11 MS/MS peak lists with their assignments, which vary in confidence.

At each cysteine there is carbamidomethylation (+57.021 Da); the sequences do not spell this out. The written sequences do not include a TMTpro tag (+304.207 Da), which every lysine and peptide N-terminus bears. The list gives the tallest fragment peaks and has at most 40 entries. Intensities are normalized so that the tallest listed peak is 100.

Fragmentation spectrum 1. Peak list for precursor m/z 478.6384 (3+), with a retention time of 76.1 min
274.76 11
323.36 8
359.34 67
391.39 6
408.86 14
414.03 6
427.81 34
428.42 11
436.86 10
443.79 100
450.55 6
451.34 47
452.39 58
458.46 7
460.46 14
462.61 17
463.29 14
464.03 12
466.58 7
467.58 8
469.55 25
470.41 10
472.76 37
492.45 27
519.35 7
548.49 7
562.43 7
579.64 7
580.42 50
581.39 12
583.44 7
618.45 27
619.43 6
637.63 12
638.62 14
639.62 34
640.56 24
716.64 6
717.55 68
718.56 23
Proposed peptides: {"TLVVHEK": "fairly high"}
Molecular formula: C53[13C]14H114N12[15N]4O17
Precursor mass error: +2.4 ppm
Explained intensity: 47%
Bonds covered: 5 of 6
Order not fixed by the main ion series: T1-L2
Fragment annotation: 451.34 (y1), 580.42 (y2), 408.86 (y4 2+), 458.46 (y5 2+), 519.35 (b2), 618.45 (b3), 359.34 (b4 2+), 427.81 (b5 2+), 492.45 (b6 2+), 562.43 (y2-H2O), 717.55 (y3 or b4), 472.76 (p-H2O 3+), 581.39 (y2 M+1), 619.43 (b3 M+1)

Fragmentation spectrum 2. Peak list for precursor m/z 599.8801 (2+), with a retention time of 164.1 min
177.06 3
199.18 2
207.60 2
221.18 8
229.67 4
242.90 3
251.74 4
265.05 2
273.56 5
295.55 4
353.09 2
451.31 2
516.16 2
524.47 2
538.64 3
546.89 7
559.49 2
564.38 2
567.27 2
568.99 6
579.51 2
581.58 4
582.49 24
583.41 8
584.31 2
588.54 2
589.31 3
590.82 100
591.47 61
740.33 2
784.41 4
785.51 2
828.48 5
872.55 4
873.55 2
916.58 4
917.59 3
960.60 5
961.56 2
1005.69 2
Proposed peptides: not identified

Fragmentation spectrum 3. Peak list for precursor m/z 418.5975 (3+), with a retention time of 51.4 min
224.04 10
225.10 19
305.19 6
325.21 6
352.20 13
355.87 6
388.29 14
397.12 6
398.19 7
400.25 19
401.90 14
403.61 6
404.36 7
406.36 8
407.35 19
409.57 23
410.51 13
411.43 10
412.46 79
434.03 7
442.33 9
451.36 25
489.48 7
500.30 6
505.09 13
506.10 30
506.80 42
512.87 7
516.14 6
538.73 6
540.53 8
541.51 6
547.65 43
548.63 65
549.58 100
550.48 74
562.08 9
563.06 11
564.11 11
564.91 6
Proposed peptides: unknown

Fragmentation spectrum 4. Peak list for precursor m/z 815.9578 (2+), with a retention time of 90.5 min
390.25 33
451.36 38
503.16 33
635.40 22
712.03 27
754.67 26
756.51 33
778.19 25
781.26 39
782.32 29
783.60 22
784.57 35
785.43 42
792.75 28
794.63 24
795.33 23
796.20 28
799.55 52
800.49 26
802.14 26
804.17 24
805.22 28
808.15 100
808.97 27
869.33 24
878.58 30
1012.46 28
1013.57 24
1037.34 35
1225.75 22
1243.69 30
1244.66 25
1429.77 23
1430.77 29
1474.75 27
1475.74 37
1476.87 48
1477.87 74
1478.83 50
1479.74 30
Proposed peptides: unknown

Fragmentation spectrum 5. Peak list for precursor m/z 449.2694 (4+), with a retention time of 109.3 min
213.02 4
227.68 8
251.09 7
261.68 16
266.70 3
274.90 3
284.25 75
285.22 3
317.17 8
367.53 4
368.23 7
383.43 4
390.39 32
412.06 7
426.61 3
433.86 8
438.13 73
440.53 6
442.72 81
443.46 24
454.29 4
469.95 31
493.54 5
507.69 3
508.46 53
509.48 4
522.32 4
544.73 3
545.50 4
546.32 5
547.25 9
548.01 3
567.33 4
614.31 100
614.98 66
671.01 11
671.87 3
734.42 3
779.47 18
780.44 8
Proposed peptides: not identified

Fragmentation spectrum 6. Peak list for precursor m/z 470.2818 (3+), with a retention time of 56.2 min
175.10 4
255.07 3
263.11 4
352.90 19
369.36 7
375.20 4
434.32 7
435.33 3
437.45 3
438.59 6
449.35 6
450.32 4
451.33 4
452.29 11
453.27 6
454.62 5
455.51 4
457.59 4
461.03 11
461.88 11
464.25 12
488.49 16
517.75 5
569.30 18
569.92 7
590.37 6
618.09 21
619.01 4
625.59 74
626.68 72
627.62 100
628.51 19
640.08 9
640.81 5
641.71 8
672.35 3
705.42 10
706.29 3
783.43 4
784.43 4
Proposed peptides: {"EAAEKPR": "medium"}
Fragment annotation: 175.10 (y1), 352.90 (y3 2+), 488.49 (y6 2+), 434.32 (b1), 705.42 (b4), 569.30 (b5 2+), 618.09 (b6 2+), 464.25 (p-H2O 3+), 706.29 (b4 M+1)

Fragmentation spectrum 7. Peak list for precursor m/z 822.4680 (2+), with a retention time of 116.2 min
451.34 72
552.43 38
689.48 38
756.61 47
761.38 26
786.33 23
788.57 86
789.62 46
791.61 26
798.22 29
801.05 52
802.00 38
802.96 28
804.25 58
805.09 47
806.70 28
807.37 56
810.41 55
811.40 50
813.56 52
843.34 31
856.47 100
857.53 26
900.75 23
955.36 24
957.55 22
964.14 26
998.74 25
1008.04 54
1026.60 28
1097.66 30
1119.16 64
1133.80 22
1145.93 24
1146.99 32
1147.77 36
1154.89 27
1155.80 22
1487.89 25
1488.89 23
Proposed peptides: {"ELAAVPPELTGSR": "medium"}
Fragment annotation: 856.47 (y8), 1026.60 (y10), 1097.66 (y11), 689.48 (b4), 788.57 (b5), 813.56 (p-H2O 2+), 789.62 (b5 M+1), 857.53 (y8 M+1)

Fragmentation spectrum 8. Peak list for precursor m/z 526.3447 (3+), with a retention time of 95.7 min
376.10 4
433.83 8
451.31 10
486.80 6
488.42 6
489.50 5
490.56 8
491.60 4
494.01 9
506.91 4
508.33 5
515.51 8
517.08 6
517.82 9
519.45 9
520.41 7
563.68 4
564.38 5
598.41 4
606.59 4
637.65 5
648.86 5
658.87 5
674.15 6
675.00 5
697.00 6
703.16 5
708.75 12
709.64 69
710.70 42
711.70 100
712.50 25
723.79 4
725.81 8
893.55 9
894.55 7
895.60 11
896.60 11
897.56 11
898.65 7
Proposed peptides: unidentified

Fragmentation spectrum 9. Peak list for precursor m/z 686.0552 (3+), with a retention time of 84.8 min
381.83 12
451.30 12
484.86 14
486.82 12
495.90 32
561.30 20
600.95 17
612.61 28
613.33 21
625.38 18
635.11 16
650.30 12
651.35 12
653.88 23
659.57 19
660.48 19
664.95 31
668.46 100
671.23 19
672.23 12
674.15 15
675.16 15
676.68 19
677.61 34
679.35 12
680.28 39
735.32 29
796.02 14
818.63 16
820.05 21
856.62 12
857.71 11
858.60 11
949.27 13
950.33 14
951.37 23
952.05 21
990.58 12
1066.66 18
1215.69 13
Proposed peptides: {"ANAPPTPLPMHSSK": "fairly high"}
Molecular formula: C79[13C]14H152N20[15N]4O25S
Precursor mass error: +0.3 ppm
Explained intensity: 24%
Bonds covered: 6 of 13
Order not fixed by the main ion series: A1-A3, P4-T6, P7-L8, P9-M10
Fragment annotation: 451.30 (y1), 625.38 (y3), 381.83 (y4 2+), 990.58 (y6), 495.90 (y6 2+), 600.95 (y8 2+), 561.30 (b3), 856.62 (b6), 1066.66 (b8), 680.28 (p-H2O 3+)

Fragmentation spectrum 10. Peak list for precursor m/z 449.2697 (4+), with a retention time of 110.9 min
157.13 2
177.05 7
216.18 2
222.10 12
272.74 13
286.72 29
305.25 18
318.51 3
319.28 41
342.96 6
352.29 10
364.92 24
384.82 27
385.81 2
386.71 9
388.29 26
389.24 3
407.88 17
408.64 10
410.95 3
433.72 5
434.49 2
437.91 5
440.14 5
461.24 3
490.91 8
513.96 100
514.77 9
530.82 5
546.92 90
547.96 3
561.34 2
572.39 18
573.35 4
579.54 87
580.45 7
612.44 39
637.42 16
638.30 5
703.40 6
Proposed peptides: unidentified

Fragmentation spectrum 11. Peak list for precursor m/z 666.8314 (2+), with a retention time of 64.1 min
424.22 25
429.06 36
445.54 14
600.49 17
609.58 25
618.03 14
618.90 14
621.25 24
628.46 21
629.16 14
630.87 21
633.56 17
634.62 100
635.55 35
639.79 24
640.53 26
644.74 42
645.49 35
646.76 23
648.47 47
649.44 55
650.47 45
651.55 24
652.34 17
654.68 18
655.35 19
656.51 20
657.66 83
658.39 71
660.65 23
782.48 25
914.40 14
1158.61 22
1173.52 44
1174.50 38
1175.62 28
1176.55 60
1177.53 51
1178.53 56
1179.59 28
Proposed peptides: {"NTYVCSER": "low"}
Fragment annotation: 914.40 (y7), 782.48 (b4), 1158.61 (b7), 655.35 (a3), 657.66 (p-H2O 2+)

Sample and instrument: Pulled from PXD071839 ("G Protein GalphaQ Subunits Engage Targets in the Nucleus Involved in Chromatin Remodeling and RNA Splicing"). The sample derives from Homo sapiens. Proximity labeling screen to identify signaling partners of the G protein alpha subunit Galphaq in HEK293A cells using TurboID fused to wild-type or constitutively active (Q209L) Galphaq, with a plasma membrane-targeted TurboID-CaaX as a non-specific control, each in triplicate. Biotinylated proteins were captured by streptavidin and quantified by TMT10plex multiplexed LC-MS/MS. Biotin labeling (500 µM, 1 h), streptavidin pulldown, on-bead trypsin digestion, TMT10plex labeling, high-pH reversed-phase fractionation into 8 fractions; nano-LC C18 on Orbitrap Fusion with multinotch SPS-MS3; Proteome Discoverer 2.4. Sample details: strain: HEK293A; material: cells; extract: streptavidin pulldown of biotinylated proteins; multiplexed conditions: Galphaq(Q209L)-TurboID, Galphaq(wild type)-TurboID, TurboID-CaaX control. The peptides result from digestion with trypsin. Which instrument and fragmentation? Orbitrap Fusion and CID. Fragments were measured at unit resolution, so match them within 0.5 m/z.